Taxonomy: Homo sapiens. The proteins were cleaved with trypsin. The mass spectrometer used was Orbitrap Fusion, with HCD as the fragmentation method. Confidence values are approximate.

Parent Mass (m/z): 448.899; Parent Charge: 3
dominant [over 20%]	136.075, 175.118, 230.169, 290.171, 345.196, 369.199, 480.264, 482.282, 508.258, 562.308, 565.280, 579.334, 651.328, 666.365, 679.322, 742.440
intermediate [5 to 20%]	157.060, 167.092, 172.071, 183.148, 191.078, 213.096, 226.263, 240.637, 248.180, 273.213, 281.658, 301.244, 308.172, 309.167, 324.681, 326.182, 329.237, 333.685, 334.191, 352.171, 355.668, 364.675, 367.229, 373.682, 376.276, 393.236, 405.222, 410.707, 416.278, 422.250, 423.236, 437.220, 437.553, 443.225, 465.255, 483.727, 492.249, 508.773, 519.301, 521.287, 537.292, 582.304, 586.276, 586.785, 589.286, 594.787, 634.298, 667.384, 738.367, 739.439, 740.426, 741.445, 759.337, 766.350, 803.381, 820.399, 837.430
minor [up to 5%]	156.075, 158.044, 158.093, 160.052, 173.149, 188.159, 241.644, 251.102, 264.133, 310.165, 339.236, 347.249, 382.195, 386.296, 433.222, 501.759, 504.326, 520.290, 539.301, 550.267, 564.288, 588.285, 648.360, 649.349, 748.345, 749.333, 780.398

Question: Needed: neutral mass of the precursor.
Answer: (m/z − 1.00728) × 3 = 1343.675 Da.

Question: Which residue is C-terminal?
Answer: R (arginine).

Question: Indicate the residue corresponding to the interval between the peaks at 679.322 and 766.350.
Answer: Observed 87.028, residue mass 87.032, matched to serine (S).

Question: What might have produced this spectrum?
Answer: [TMT6plex]-DYGNSPLH[Carbamidomethyl]R, probability 90%

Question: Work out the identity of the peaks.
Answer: 175.118 -> y(1)+, 369.199 -> y(2)+, 482.282 -> y(3)+, 241.644 -> y(3)++, 579.334 -> y(4)+, 290.171 -> y(4)++, 666.365 -> y(5)+, 333.685 -> y(5)++, 837.430 -> y(7)+, 345.196 -> b(1)+, 508.258 -> b(2)+, 565.280 -> b(3)+, 679.322 -> b(4)+, 766.350 -> b(5)+, 158.093 -> y(1)-NH3+, 352.171 -> y(2)-NH3+, 465.255 -> y(3)-NH3+, 562.308 -> y(4)-NH3+, 281.658 -> y(4)-NH3++, 648.360 -> y(5)-H2O+, 324.681 -> y(5)-H2O++, 382.195 -> y(6)-NH3++, 820.399 -> y(7)-NH3+, 410.707 -> y(7)-NH3++, 748.345 -> b(5)-H2O+, 749.333 -> b(5)-NH3+, 480.264 -> a(2)+, 651.328 -> a(4)+, 443.225 -> precursor-NH3+++, 172.071 -> internal GN, 308.172 -> internal LH[Carbamidomethyl], 405.222 -> internal PLH[Carbamidomethyl], 136.075 -> immonium Y, 230.169 -> tag ion

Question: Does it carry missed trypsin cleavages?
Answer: None.